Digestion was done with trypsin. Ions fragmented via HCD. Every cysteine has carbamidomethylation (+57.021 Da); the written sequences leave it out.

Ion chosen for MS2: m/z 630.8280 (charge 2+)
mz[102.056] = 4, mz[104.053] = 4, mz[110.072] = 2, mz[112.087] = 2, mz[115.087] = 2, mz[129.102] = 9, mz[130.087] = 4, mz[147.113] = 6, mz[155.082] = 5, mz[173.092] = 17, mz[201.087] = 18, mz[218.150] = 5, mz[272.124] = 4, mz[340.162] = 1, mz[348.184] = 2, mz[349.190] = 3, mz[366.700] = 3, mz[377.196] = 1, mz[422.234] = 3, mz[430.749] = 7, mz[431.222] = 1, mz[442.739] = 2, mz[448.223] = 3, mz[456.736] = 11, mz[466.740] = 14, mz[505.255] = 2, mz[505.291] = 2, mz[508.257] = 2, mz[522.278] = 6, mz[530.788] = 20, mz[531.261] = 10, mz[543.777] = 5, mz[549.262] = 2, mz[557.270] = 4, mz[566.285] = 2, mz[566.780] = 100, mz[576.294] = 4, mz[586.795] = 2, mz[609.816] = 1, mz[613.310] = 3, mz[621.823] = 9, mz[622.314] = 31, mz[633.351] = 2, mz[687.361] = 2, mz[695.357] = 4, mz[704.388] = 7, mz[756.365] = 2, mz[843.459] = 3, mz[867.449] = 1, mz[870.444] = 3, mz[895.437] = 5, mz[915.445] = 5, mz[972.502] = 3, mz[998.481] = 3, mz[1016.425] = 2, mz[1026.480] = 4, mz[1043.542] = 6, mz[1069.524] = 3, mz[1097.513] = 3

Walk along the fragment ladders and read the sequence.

Precursor m/z 630.8280 at 2+ works out to 1259.641 Da neutral mass.

Take water plus a proton (19.018) as the start and read the y series from the C-terminus:
y1 147.113: +128.095 = K
y2 218.150: +71.037 = A
y3 349.190: +131.040 = M
y4 505.291: +156.101 = R
y5 633.351: +128.060 = Q
y6 704.388: +71.037 = A
Delta mass, final y ion to intact peptide (MH+): 556.26 = a stretch of undetermined residues

b series (read from the N-terminus; start 1.007, a proton):
b2 201.087: +200.080 = maybe A + E; order not shown
b3 272.124: +71.037 = A
b5 557.270: +285.146 = maybe E + R, or V + W; order not shown
b7 756.365: +199.095 = maybe A + Q; order not shown

Reading, N- to C-terminus: <gap 200.080>A<gap 285.146>AQRMAK (unresolved stretches are given as masses).

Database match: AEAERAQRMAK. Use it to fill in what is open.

Gap 200.080 -> AE (200.080)
Gap 285.146 -> ER (285.144)
Calculated mass 1259.640 Da; observed 1259.641 Da.

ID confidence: high, 99%
Interpreted peaks: {"y1+": 147.113, "y2+": 218.150, "y3+": 349.190, "y4+": 505.291, "y5+": 633.351, "y6+": 704.388, "y7++": 430.749, "y9++": 530.788, "b2+": 201.087, "b3+": 272.124, "b5+": 557.270, "b7+": 756.365, "b8++": 456.736, "y1-H2O+": 129.102, "y1-NH3+": 130.087, "y6-NH3+": 687.361, "y7-NH3+": 843.459, "y7-NH3++": 422.234, "y8-NH3+": 972.502, "y9-NH3+": 1043.542, "y9-NH3++": 522.278, "y10-NH3++": 586.795, "b8-NH3+": 895.437, "b8-NH3++": 448.223, "b9-NH3+": 1026.480, "b10-NH3+": 1097.513, "b10-NH3++": 549.262, "a2+": 173.092, "p-H2O++": 621.823, "p-NH3++": 622.314, "imm(E)": 102.056, "imm(M)": 104.053, "imm(R-NH3)": 112.087}